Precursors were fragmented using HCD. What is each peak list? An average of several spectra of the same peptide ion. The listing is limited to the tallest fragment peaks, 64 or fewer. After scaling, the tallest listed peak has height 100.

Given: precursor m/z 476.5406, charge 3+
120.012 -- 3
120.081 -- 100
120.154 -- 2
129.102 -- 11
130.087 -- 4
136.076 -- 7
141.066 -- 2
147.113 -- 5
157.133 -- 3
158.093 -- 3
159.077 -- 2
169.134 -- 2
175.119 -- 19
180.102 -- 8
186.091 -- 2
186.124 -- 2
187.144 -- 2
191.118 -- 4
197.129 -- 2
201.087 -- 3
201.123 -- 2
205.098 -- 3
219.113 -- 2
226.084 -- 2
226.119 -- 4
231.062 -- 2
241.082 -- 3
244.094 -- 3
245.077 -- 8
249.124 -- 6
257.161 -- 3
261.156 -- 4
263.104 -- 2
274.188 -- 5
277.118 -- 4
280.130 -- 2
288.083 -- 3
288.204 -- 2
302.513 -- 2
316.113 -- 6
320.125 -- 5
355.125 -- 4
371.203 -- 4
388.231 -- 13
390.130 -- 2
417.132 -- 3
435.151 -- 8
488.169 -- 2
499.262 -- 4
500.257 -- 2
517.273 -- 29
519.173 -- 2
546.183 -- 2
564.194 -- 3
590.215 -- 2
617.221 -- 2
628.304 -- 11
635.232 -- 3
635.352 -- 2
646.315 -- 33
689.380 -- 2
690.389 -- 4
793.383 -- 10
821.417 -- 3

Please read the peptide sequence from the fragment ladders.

The precursor appears at m/z 476.5406 with charge 3+; its neutral mass is 1426.600 Da.

y series, C-terminal residue first, counted from water plus a proton (19.018):
y1 175.119: +156.101 = R
y2 274.188: +99.069 = V
y3 388.231: +114.043 = N
y4 517.273: +129.042 = E
y5 646.315: +129.042 = E
y6 793.383: +147.068 = F
Interval from the last y ion to the full peptide (MH+): 634.22 = a gap that this step does not resolve

Reading the b ions from the N-terminus, with a proton (1.007) as the start:
b2 205.098: +204.091 = a gap consistent with F + G
b3 320.125: +115.027 = D
b4 435.151: +115.026 = D
b5 564.194: +129.043 = E
b6 635.232: +71.038 = A

These singly charged ions give only part of the sequence: [gap 204.091]DDEAFEENVR.

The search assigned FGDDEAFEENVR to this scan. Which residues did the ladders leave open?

204.091: FG, 204.090 by calculation
Peptide mass: 1426.600 Da (calculated).

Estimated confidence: very high
Assigned peaks: Imm-F at 120.081, y5 at 646.315, y4 at 517.273, y1 at 175.119, y3 at 388.231, y5-H2O at 628.304, y6 at 793.383, DE internal at 245.077, b4 at 435.151, DEA internal at 316.113, FE-CO internal at 249.124, b3 at 320.125, y2 at 274.188, y4-H2O at 499.262, y3-NH3 at 371.203, AF-CO internal at 191.118, FE internal at 277.118, GDD internal at 288.083, b2 at 205.098, b5 at 564.194, y1-NH3 at 158.093, y2-NH3 at 257.161, EA internal at 201.087, EN internal at 244.094, GDDE internal at 417.132, b6 at 635.232, b6-H2O at 617.221, AF internal at 219.113, EN-H2O internal at 226.084, y4-H2O isotope at 500.257, b5-H2O at 546.183, DD internal at 231.062